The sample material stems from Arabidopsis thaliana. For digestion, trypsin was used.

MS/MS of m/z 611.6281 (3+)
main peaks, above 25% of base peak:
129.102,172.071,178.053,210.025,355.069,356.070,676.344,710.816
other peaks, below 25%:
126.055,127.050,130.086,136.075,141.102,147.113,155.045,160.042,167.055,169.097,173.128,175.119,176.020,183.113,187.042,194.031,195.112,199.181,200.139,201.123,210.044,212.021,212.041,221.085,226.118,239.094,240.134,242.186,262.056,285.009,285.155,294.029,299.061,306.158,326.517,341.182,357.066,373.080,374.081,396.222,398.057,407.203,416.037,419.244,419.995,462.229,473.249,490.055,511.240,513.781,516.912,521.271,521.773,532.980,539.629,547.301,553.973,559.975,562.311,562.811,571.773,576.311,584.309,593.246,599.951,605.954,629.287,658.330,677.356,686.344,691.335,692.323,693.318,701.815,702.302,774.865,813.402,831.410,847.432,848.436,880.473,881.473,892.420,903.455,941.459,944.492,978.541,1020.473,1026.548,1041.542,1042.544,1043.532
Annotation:
175.119  y1
306.158  y2
419.244  y3
547.301  y4
676.344  y5
813.402  y6
407.203  y6(2+)
941.459  y7
571.773  y9(2+)
629.287  y10(2+)
710.816  y11(2+)
774.865  y12(2+)
516.912  y12(3+)
831.410  y13(2+)
172.071  b2
285.155  b3
576.311  b5
691.335  b6
892.420  b8
1020.473  b9
658.330  y5-H2O
462.229  y7-H2O(2+)
701.815  y11-H2O(2+)
702.302  y11-NH3(2+)
155.045  b2-NH3
396.222  b4-NH3
605.954  precursor-NH3(3+)
136.075  Y immonium
Matches:
1. GNLKYDSNQHEQLMR	0.99
Modified residues: none
Molecular formula: C76H121N25O26S
Monoisotopic mass: 1831.8635 Da
Mass error: -0.6 ppm
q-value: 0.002
Precursor neutral mass: 1831.862 Da
Residues the ladder does not order: G1-N2, S7-N8